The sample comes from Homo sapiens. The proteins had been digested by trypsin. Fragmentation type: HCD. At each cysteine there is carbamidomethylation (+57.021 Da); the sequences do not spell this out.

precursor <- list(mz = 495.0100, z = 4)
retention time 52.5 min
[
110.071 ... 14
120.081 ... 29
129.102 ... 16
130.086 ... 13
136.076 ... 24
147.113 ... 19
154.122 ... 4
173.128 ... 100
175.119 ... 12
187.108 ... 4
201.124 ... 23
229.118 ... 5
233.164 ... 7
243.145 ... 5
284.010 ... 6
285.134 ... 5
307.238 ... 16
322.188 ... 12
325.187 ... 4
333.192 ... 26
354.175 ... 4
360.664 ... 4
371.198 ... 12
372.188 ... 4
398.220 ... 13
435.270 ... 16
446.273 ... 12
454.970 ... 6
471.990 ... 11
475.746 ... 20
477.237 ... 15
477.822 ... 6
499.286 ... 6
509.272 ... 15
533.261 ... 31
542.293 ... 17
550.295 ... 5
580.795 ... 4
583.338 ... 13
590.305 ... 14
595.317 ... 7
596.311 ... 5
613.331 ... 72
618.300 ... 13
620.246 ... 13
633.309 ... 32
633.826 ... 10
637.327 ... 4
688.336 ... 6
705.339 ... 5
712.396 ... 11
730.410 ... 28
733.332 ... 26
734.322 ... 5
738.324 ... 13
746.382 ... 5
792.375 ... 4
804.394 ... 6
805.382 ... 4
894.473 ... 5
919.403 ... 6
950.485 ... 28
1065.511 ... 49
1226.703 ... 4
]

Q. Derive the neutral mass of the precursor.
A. 1976.011 Da, calculated as (m/z − 1.00728) × 4.

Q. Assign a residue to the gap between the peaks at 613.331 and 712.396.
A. Delta = 99.065; match: valine (V) (residue mass 99.068).

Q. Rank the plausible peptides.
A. NKELGAVSLDGYFHLWK, near certain

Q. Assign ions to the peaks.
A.
110.071,Imm-H
120.081,Imm-F
129.102,y1-H2O
130.086,y1-NH3
136.076,Imm-Y
147.113,y1
173.128,int. SL-CO
187.108,int. VS
201.124,int. SL
229.118,int. LD
243.145,b2
285.134,int. FH
333.192,y2
354.175,b3-H2O
372.188,b3
398.220,int. FHL
446.273,y3
475.746,y7(2+)
533.261,y8(2+)
542.293,b5
580.795,y9-H2O(2+)
583.338,y4
595.317,b6-H2O
596.311,b6-NH3
613.331,b6
633.309,y10(2+)
712.396,b7
730.410,y5
950.485,y7
1065.511,y8

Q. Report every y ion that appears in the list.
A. y1, y2, y3, y4, y5, y7, y8 and y10.

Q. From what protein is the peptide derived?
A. DDB1- and CUL4-associated factor 12 (DCAF12, Q5T6F0), residues 264 to 280.

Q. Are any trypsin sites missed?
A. Yes, 1; the enzyme did not cut after K2.